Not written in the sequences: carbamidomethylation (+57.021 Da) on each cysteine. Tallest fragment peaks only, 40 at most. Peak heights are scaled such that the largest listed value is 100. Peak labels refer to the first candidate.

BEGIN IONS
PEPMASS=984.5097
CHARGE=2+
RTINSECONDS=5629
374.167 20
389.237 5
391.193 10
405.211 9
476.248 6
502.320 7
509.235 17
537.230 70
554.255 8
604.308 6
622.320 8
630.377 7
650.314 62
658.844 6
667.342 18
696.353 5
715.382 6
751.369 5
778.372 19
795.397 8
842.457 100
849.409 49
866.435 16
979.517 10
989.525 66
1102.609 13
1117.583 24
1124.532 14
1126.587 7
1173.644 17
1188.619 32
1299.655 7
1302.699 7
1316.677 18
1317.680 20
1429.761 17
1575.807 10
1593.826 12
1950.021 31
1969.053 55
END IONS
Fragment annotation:
374.167 → b3-NH3+
389.237 → y3+
391.193 → b3+
405.211 → internal YLQ
476.248 → internal YLQA
502.320 → y4+
537.230 → b4-NH3+
554.255 → b4+
630.377 → y5+
650.314 → b5-NH3+
667.342 → b5+
696.353 → internal PDQLLE
778.372 → b6-NH3+
795.397 → b6+
842.457 → y7+
849.409 → b7-NH3+
866.435 → b7+
979.517 → b8+
989.525 → y8+
1102.609 → y9+
1126.587 → b9+
1173.644 → y10+
Peptide matches:
1. QYVYLQALFPDQLLEK, probability 90%
Chemical formula: C94H142N20O26 | Calculated monoisotopic mass: 1967.0404 Da | Matched intensity: 64% | Neutral mass: 1967.005 Da

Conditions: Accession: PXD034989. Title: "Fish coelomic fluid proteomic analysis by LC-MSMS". Protease for the digest: trypsin. Measured on timsTOF Pro.